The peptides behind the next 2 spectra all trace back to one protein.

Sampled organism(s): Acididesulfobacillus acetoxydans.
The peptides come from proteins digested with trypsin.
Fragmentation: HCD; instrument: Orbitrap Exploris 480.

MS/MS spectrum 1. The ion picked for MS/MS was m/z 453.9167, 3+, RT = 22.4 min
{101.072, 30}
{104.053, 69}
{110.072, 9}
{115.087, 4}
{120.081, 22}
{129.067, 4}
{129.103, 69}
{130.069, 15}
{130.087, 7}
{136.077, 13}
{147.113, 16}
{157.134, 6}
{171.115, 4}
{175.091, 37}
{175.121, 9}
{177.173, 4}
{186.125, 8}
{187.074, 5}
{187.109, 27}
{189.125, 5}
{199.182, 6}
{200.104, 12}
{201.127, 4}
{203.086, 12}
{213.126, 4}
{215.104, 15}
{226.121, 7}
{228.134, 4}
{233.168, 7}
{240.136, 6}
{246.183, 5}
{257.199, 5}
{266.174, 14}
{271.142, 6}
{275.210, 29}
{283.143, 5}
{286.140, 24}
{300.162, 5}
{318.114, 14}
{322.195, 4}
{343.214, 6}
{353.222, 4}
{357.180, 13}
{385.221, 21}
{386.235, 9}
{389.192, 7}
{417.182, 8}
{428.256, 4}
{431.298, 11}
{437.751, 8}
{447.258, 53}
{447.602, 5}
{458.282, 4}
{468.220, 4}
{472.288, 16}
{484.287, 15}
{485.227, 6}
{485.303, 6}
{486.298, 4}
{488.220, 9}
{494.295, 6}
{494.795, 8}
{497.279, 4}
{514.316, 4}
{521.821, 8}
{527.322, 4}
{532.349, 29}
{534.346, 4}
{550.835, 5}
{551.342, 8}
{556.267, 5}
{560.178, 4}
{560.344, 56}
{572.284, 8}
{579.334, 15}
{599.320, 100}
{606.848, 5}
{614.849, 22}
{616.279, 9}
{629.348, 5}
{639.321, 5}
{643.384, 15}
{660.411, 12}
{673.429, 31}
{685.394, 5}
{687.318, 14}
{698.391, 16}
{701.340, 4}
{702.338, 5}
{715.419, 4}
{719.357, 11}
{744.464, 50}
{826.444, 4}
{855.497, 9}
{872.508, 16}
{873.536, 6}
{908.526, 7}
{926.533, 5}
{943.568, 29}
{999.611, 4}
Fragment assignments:
imm(Q)	101.072
imm(M)	104.053
y1-H2O	129.103
y1-NH3	130.087
y1	147.113
internal VA	171.115
a2	175.091
internal AD	187.074
y3-NH3++	187.109
internal AQ	200.104
b2	203.086
internal DV	215.104
y2-H2O	257.199
internal AQA	271.142
y2	275.210
internal ADV	286.140
b3	318.114
internal ADVA	357.180
b4	417.182
y8-NH3++	428.256
y4	447.258
y9++	472.288
b5	488.220
y10++	521.821
y5	560.344
y11++	579.334
y12++	614.849
b6	616.279
y6	673.429
b7	687.318
y7	744.464
y8-NH3	855.497
y9-NH3	926.533
y9	943.568
Peptide call: MADVAQALIGDKK, 99%
Probably co-isolated: RIDVDVQTGKVK (3+, m/z 453.27): y2 246.183, b3 385.221, y4 431.298, b4 484.287, y5 532.349, b5 599.320, y6 660.411, b6 698.391, b7 826.444

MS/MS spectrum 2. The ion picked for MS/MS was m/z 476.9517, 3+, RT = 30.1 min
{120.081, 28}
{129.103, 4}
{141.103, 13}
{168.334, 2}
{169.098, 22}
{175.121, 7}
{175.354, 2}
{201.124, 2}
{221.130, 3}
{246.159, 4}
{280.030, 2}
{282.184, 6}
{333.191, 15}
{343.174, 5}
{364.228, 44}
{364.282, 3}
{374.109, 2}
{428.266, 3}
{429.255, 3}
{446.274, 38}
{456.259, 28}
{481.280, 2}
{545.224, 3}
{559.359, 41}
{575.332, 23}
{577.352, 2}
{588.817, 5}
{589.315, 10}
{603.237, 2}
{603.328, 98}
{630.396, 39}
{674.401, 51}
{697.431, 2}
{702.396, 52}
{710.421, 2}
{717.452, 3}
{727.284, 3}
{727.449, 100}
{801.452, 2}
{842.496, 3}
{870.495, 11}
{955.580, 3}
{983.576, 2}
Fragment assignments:
imm(F)	120.081
internal PA-CO	141.103
internal PA	169.098
y1	175.121
internal LS	201.124
y2	246.159
internal PAI	282.184
y3	333.191
b3	343.174
y7++	364.228
y4-H2O	428.266
y4	446.274
b4	456.259
y5	559.359
a5	575.332
b5	603.328
y6	630.396
a6	674.401
b6	702.396
y7-NH3	710.421
y7	727.449
a8	842.496
b8	870.495
y9-H2O	955.580
b9	983.576
Peptide call: RGEIFVPAILSAR, 99%

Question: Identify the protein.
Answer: Polysaccharide biosynthesis protein (DEACI_0991, A0A8S0W239).

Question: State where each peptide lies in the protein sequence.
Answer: RGEIFVPAILSAR (278-290), MADVAQALIGDKK (291-303).

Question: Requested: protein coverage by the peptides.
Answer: The sequence coverage is 26 of 398 residues, equal to 7%.